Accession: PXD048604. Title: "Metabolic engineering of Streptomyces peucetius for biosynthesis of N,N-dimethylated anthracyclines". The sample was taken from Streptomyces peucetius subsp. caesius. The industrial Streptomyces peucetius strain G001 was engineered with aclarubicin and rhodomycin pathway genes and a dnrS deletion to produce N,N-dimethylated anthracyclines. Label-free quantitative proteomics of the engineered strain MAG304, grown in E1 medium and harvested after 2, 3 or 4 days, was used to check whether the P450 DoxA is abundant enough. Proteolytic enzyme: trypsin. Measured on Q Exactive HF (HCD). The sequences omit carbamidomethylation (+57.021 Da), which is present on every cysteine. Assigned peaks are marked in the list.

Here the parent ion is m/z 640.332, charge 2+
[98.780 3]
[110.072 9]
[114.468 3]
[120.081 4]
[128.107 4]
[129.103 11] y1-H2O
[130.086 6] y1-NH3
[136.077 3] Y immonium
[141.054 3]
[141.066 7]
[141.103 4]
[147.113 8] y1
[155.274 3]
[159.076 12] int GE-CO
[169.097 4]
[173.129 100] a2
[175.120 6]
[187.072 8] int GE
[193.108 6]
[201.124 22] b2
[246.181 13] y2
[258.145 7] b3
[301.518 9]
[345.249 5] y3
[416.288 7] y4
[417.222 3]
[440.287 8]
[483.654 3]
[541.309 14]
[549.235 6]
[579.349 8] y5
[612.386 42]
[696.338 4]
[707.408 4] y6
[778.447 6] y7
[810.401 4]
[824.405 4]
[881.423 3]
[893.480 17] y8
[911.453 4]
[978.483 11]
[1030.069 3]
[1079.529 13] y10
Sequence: SLGEDAQYAVVK
Estimated confidence: very strong
Mods: none; Chemical formula: C56H90N14O20; Monoisotopic mass: 1278.6456 Da; Share of listed intensity explained: 59%; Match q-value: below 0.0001